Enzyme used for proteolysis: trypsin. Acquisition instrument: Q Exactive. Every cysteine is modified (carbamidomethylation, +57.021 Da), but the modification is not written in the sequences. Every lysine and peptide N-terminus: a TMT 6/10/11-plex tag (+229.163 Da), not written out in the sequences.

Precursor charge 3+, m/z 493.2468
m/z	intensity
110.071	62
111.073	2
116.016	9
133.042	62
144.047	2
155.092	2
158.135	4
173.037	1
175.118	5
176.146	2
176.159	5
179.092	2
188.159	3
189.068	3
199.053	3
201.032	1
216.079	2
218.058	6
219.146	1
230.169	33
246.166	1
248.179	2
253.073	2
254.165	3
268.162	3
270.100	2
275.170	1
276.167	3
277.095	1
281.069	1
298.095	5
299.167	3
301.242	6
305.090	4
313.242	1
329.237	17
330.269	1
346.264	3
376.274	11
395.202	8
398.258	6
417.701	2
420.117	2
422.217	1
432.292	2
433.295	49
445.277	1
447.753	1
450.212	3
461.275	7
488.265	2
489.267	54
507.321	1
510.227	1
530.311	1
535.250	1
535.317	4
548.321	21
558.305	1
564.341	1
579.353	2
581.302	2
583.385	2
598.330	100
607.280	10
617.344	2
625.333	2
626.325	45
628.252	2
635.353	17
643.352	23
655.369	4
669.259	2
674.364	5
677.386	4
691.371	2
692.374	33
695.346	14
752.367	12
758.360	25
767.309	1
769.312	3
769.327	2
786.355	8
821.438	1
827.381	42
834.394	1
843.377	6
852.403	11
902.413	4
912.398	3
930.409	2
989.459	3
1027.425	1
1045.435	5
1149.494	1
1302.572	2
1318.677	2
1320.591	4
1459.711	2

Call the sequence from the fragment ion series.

Neutral precursor mass: 1476.719 Da, from m/z 493.2468 at charge 3+.

From the C-terminus, the y series, with water plus one proton (19.018) as its origin:
y1 376.274: +357.256 = K(+229.16)
y2 433.295: +57.021 = G
y3 548.321: +115.026 = D
y4 635.353: +87.032 = S
y5 692.374: +57.021 = G
y6 852.403: +160.029 = C(+57.02)
y7 989.459: +137.056 = H
y8 1149.494: +160.035 = C(+57.02)
Delta mass, final y ion to intact peptide (MH+): 328.23 = V with the terminal +229.16

b ions read from the N-terminal end; the starting point is a proton (1.007):
b1 329.237: +328.230 = V with the terminal +229.16
b2 489.267: +160.030 = C(+57.02)
b3 626.325: +137.058 = H
b4 786.355: +160.030 = C(+57.02)
b5 843.377: +57.022 = G
b6 930.409: +87.032 = S
b7 1045.435: +115.026 = D
What is left from the last b ion to MH+ less water: 414.28 = a gap that may be G + K(+229.16) (this step gives no order)

The matched peptide is VCHCGSDGK, calculated mass 1476.722 Da.

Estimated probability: 0.99
Peak identities: 110.071: immonium H; 111.073: immonium H M+1; 133.042: immonium C(cam); 218.058: internal CG; 230.169: cleaved tag; 270.100: internal CH-CO; 298.095: internal CH; 301.242: a1; 305.090: internal CGS; 329.237: b1; 376.274: y1; 417.701: y6-H2O 2+; 420.117: internal CGSD; 433.295: y2; 461.275: a2; 489.267: b2; 530.311: y3-H2O; 548.321: y3; 598.330: a3; 617.344: y4-H2O; 626.325: b3; 635.353: y4; 674.364: y5-H2O; 692.374: y5; 758.360: a4; 786.355: b4; 834.394: y6-H2O; 843.377: b5; 852.403: y6; 902.413: a6; 912.398: b6-H2O; 930.409: b6; 989.459: y7; 1027.425: b7-H2O; 1045.435: b7; 1149.494: y8